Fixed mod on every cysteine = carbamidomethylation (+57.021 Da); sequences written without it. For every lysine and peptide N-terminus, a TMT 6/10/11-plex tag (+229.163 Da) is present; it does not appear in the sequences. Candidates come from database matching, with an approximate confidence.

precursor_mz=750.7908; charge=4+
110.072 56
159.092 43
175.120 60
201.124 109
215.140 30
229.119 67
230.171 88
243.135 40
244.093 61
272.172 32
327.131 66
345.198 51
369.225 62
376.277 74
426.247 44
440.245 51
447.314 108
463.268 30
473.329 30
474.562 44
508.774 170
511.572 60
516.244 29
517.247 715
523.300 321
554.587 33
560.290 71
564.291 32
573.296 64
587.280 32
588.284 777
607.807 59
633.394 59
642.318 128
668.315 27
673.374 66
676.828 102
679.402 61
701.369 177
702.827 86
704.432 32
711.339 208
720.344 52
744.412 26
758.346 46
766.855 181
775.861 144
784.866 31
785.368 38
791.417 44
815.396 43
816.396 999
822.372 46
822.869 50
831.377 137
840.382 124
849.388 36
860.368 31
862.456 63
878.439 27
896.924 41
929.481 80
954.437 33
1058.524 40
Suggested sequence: DGDALDLEES(ph)S(ph)S(ph)S(ph)EHAERPPGPR
Reliability: 99%
Modified residues: phosphorylation on S10, phosphorylation on S11, phosphorylation on S12 and phosphorylation on S13 | Molecular formula: C107[13C]4H179N32[15N]O56P4 | Monoisotopic mass: 2999.1228 Da | Matched intensity: 65% | Protein: Alpha-2A adrenergic receptor (Adra2a, Q01338) | Protein positions: 302-324 | Protein's organism: Mus musculus | Observed mass: 2999.134 Da
Fragment ions:
110.072 56 H immonium
159.092 43 unassigned
175.120 60 y1
201.124 109 int(LD-CO)
215.140 30 int(LE-CO)
229.119 67 int(LD)
230.171 88 intact tag
243.135 40 int(LE)
244.093 61 int(GDA)
272.172 32 y2
327.131 66 unassigned
345.198 51 b1
369.225 62 unassigned
376.277 74 unassigned
426.247 44 y4
440.245 51 y8^2+
447.314 108 unassigned
463.268 30 unassigned
473.329 30 unassigned
474.562 44 unassigned
508.774 170 y9^2+
511.572 60 unassigned
516.244 29 unassigned
517.247 715 b3
523.300 321 y5
554.587 33 unassigned
560.290 71 a4
564.291 32 y10-H2O^2+
573.296 64 y10^2+
587.280 32 unassigned
588.284 777 b4
607.807 59 y11-H3PO4^2+
633.394 59 unassigned
642.318 128 unassigned
668.315 27 unassigned
673.374 66 a5
676.828 102 unassigned
679.402 61 y6
701.369 177 b5
702.827 86 unassigned
704.432 32 unassigned
711.339 208 unassigned
720.344 52 unassigned
744.412 26 unassigned
758.346 46 unassigned
766.855 181 unassigned
775.861 144 unassigned
784.866 31 unassigned
785.368 38 unassigned
791.417 44 y7-NH3
815.396 43 unassigned
816.396 999 b6
822.372 46 unassigned
822.869 50 unassigned
831.377 137 unassigned
840.382 124 unassigned
849.388 36 unassigned
860.368 31 unassigned
862.456 63 y8-NH3
878.439 27 unassigned
896.924 41 unassigned
929.481 80 b7
954.437 33 unassigned
1058.524 40 b8

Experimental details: The origin of the sample is Mus musculus. The sample: strain: C57BL/6J; material: pancreatic islets.